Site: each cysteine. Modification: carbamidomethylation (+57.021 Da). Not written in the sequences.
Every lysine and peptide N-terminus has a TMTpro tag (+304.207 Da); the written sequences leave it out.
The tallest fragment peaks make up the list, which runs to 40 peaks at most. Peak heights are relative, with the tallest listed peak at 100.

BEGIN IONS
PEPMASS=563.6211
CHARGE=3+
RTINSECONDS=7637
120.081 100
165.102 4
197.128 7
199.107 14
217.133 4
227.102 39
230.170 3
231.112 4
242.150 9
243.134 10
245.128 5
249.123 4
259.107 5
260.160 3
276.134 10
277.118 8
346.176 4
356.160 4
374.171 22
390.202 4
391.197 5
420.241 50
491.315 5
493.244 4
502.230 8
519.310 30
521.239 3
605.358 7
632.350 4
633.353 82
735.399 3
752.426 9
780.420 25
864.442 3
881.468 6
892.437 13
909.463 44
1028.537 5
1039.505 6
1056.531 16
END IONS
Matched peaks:
y2+: 260.160
b1+: 420.241
b2+: 519.310
b3+: 633.353
b4+: 780.420
b5+: 909.463
b6+: 1056.531
y2-H2O+: 242.150
y2-NH3+: 243.134
y3-NH3+: 390.202
b5-NH3+: 892.437
b6-NH3+: 1039.505
a2+: 491.315
a3+: 605.358
a4+: 752.426
a5+: 881.468
a6+: 1028.537
internal PE-CO: 199.107
internal FP-CO: 217.133
internal PE: 227.102
internal FP: 245.128
internal FE-CO: 249.123
internal FE-H2O: 259.107
internal FQ: 276.134
internal FE: 277.118
internal EFP-H2O: 356.160
internal EFP: 374.171
internal PEFQ: 502.230
internal FEFP: 521.239
imm F: 120.081
Plausible peptides:
  DVNFEFPEFQL, 99%
Modifications: only the fixed ones
Share of listed intensity explained: 93%
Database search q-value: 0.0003
Protein's organism: Mus musculus
Measured neutral mass: 1687.841 Da
Order not fixed by the main ion series: P7-F9, Q10-L11

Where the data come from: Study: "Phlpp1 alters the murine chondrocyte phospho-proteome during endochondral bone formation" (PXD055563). Source organism: Mus musculus. The proteins were cleaved with trypsin. Instrument = Orbitrap Fusion Lumos.